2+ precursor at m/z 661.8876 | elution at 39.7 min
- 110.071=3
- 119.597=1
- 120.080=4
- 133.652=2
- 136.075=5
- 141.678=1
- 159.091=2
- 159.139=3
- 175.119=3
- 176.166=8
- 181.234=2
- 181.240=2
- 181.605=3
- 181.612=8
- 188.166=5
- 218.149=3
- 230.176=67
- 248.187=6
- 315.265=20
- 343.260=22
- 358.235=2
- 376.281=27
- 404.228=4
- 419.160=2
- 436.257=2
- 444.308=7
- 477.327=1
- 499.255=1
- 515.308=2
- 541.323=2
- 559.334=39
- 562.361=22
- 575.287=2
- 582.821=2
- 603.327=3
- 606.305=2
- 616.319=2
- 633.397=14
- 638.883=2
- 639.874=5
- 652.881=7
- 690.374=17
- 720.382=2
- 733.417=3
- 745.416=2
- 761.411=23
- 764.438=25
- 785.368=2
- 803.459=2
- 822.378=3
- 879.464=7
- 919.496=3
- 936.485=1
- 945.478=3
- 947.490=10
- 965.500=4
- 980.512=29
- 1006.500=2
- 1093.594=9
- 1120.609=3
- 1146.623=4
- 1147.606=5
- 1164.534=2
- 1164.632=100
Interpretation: [TMT6plex]-ITDMAWK[TMT6plex]
P(correct): 0.99
Elemental formula: C55[13C]8H101N11[15N]2O15S; Error: +10.3 ppm; Intensity explained: 48%; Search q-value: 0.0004; Precursor neutral mass: 1321.761 Da; Order not fixed by the main ion series: none
Peak labels:
mz,ion
376.281,y1
562.361,y2
633.397,y3
764.438,y4
879.464,y5
980.512,y6
343.260,b1
444.308,b2
559.334,b3
690.374,b4
761.411,b5
947.490,b6
541.323,b3-H2O
315.265,a1
733.417,a5
919.496,a6
652.881,parent-H2O²⁺
419.160,int. TDMA
159.091,immonium W

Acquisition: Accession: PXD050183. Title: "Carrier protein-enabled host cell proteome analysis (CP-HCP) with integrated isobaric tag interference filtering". Sample from Escherichia coli. The sample: strain: DH5-alpha; material: cell lysate digest; medium: LB broth. The proteins underwent trypsin digestion. Instrument: Orbitrap Fusion (fragmentation by HCD).